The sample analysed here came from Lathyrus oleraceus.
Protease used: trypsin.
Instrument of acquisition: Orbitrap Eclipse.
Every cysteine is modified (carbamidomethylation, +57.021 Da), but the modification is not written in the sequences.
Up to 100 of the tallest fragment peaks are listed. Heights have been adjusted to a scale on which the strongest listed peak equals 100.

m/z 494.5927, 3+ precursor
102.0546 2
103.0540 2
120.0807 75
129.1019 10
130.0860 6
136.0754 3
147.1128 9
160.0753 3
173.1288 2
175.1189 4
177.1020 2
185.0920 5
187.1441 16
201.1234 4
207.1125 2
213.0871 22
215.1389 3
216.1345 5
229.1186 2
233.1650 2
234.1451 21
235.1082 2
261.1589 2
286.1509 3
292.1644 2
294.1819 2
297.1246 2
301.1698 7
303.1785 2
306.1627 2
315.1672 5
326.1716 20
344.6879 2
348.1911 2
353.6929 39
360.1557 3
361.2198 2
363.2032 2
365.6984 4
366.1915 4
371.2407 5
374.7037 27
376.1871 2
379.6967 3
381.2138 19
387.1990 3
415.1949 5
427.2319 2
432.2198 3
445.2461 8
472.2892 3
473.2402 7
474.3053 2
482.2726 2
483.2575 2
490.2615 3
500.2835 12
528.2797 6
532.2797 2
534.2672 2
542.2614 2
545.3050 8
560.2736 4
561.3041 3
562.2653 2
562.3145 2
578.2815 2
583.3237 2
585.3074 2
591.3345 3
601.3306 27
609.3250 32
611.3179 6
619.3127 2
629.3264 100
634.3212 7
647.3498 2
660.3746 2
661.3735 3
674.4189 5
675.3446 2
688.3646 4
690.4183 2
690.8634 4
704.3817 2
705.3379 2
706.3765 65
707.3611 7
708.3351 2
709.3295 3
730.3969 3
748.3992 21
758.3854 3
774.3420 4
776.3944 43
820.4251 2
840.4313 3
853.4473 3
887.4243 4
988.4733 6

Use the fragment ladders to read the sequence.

The neutral mass of the precursor (m/z 494.5927, 3+) is 1480.756 Da.

The y ladder begins at 19.018 (water plus a proton) and is read from the C-terminus:
y1 147.1128: +128.0950 = K
y2 234.1451: +87.0323 = S
y3 381.2138: +147.0687 = F
y5 609.3250: +228.1112 = a gap that could be D + L/I, or E + V, or M + P
y6 706.3765: +97.0515 = P
y7 853.4473: +147.0708 = F
From the last y ion to the whole peptide (MH+): 628.32 = residues left unassigned

For the b series, read from the N-terminus and start from a proton (1.007):
b2 215.1389: +214.1316 = a gap that could be L/I + T
b3 371.2407: +156.1018 = R
b4 500.2835: +129.0428 = E
b5 629.3264: +129.0429 = E
b6 776.3944: +147.0680 = F
b8 988.4733: +212.0789 = a gap that could be D + P

Given the precursor mass, the b ion at 988.4733 and the y ion at 609.3250 break bonds that are 115.03 apart: D
Given the precursor mass, the b ion at 988.4733 and the y ion at 381.2138 break bonds that are 113.08 apart: L/I

From these steps alone: [214.1316]REEFPDLFSK. Read L as L or I.

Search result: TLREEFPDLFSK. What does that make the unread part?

- TL: calculated 214.132, observed 214.1316
Calculated mass 1480.756 Da; observed 1480.756 Da.

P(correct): 99%
Peak labels: immonium E (102.05); immonium F (120.08); y1-H2O (129.10); y1-NH3 (130.09); y1 (147.11); int. PD-CO (185.09); a2 (187.14); int. DL-CO (201.12); int. FS-CO (207.11); int. PD (213.09); b2 (215.14); y2-H2O (216.13); int. DL (229.12); int. LF-CO (233.17); y2 (234.15); int. FS (235.11); int. LF (261.16); int. RE (286.15); b5-H2O++ (306.16); b5++ (315.17); int. PDL (326.17); y6-H2O++ (344.69); int. LFS (348.19); y6++ (353.69); int. FPD (360.16); y3-H2O (363.20); b3 (371.24); int. DLF (376.19); b6-H2O++ (379.70); y3 (381.21); int. REE (415.19); y7++ (427.23); a4 (472.29); int. FPDL (473.24); b4-H2O (482.27); b4-NH3 (483.26); b4 (500.28); int. LREE (528.28); int. PDLFS (560.27); int. REEF (562.27); a5 (601.33); y5 (609.33); b5-H2O (611.32); b5 (629.33); y10++ (634.32); y6-H2O (688.36); y11++ (690.86); y6 (706.38); a6 (748.40); b6-H2O (758.39); b6 (776.39); y7 (853.45); b8 (988.47)